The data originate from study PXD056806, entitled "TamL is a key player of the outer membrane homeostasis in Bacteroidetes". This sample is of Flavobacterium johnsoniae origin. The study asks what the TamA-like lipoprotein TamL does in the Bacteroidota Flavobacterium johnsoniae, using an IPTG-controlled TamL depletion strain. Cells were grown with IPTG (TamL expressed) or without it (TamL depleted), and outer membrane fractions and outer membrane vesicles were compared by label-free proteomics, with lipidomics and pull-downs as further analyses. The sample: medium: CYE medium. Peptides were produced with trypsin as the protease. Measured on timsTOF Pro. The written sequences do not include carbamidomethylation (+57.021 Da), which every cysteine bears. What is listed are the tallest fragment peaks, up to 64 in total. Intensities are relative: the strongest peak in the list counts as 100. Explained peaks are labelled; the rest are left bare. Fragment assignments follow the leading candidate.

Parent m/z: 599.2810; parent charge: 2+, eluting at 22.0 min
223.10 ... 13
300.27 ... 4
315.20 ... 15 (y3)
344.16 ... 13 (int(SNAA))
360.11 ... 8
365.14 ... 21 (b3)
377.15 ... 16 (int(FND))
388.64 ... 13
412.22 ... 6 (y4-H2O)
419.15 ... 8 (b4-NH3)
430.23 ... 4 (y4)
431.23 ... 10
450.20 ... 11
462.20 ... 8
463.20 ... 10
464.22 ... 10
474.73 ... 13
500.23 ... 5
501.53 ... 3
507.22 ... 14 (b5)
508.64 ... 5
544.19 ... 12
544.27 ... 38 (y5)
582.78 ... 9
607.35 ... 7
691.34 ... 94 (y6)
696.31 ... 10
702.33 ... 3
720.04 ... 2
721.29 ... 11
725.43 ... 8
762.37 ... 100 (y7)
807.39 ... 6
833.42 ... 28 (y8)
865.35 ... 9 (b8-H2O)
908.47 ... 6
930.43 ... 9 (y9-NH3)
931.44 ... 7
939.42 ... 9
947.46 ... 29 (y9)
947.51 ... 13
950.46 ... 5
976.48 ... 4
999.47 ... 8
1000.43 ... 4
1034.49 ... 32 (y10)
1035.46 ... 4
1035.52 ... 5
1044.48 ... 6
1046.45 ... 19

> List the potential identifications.
1. YSNAAFNDPAK (prob. 0.99)

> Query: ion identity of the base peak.
That's y7 at m/z 762.37, in other words the last 7 residues (AFNDPAK), charge 1+.

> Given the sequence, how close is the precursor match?
The m/z calculates to 599.2804, so the error is +1.0 ppm.

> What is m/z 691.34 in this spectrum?
The annotation at m/z 691.34 is y6, which stands for the last 6 residues (FNDPAK), charge 1+.